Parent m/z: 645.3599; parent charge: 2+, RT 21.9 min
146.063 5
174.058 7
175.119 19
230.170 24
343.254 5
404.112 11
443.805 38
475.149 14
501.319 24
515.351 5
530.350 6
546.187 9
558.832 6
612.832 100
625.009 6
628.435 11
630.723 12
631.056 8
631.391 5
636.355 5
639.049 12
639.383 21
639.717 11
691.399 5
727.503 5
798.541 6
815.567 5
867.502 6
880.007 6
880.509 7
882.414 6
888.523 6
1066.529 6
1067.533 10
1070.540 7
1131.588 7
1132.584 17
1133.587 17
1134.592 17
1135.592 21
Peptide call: (+42.01)-MDDAAVLK(+229.16)R, firm, 99%
Formula: C52[13C]4H97N14[15N]O17S
Mass error: +3.1 ppm
Matched intensity: 37%
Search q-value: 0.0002
Source protein: Testis-specific serine/threonine-protein kinase 1 (TSSK1B, Q9BXA7)
Residues: 1-9
Organism: Homo sapiens
Precursor neutral mass: 1288.705 Da
Order not shown by the fragments: V6-K8
Peak annotations:
146.063: a1
174.058: b1
175.119: y1
230.170: intact tag
404.112: b3
443.805: y6²⁺
475.149: b4
501.319: y7²⁺
515.351: y2-NH3
546.187: b5
558.832: y8²⁺
628.435: y3-NH3
636.355: prec-H2O²⁺
727.503: y4-NH3
798.541: y5-NH3
815.567: y5

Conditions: Sample organism: Homo sapiens. Proteins were digested with trypsin. Run on Orbitrap Fusion, fragmented with HCD.